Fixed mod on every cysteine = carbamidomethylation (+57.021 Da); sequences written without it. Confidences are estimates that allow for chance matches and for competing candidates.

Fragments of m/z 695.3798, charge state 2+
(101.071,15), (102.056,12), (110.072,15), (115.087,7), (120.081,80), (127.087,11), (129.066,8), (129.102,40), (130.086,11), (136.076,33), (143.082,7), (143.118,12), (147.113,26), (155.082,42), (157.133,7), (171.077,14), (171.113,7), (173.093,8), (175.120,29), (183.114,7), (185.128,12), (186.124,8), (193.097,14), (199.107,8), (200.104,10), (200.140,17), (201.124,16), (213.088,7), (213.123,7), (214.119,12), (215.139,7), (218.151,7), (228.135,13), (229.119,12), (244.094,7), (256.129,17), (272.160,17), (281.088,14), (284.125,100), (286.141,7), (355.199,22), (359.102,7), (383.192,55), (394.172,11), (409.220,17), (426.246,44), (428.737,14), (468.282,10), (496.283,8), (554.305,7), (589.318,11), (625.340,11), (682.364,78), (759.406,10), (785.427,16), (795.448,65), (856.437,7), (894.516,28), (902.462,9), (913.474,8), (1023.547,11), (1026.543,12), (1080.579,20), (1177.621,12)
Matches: {"(+42.01)-GLPGEVLGAQPGPR": "99%"}
PTMs: acetylation on the N-terminus | Theoretical neutral mass: 1388.7412 Da | Precursor error: +2.8 ppm | Protein match: Collagen alpha-2(IV) chain (COL4A2, P08572) | Protein positions: 771-784 | Protein's organism: Homo sapiens | Residues whose order the peaks leave open: G1-L2, P11-P13
Assigned peaks:
(101.071,15) <immonium Q>, (102.056,12) <immonium E>, (110.072,15) <n/a>, (115.087,7) <n/a>, (120.081,80) <n/a>, (127.087,11) <n/a>, (129.066,8) <n/a>, (129.102,40) <n/a>, (130.086,11) <n/a>, (136.076,33) <n/a>, (143.082,7) <n/a>, (143.118,12) <n/a>, (147.113,26) <n/a>, (155.082,42) <n/a>, (157.133,7) <n/a>, (171.077,14) <n/a>, (171.113,7) <n/a>, (173.093,8) <n/a>, (175.120,29) <y1>, (183.114,7) <n/a>, (185.128,12) <a2>, (186.124,8) <n/a>, (193.097,14) <n/a>, (199.107,8) <n/a>, (200.104,10) <n/a>, (200.140,17) <n/a>, (201.124,16) <n/a>, (213.088,7) <n/a>, (213.123,7) <b2>, (214.119,12) <n/a>, (215.139,7) <n/a>, (218.151,7) <n/a>, (228.135,13) <n/a>, (229.119,12) <n/a>, (244.094,7) <n/a>, (256.129,17) <n/a>, (272.160,17) <n/a>, (281.088,14) <n/a>, (284.125,100) <int(PGE)>, (286.141,7) <int(GEV)>, (355.199,22) <n/a>, (359.102,7) <n/a>, (383.192,55) <int(PGEV)>, (394.172,11) <n/a>, (409.220,17) <y4-NH3>, (426.246,44) <y4>, (428.737,14) <n/a>, (468.282,10) <n/a>, (496.283,8) <n/a>, (554.305,7) <y5>, (589.318,11) <y12^2>, (625.340,11) <y6>, (682.364,78) <y7>, (759.406,10) <n/a>, (785.427,16) <n/a>, (795.448,65) <y8>, (856.437,7) <n/a>, (894.516,28) <y9>, (902.462,9) <n/a>, (913.474,8) <n/a>, (1023.547,11) <y10>, (1026.543,12) <n/a>, (1080.579,20) <y11>, (1177.621,12) <y12>

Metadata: Taxonomy: Homo sapiens. Sample conditions: run type: fraction series; material: post-mortem brain tissue; clinical group: dementia; fraction: ERLIC fraction 07. Protease for the digest: trypsin. Note that fragmentation was by HCD.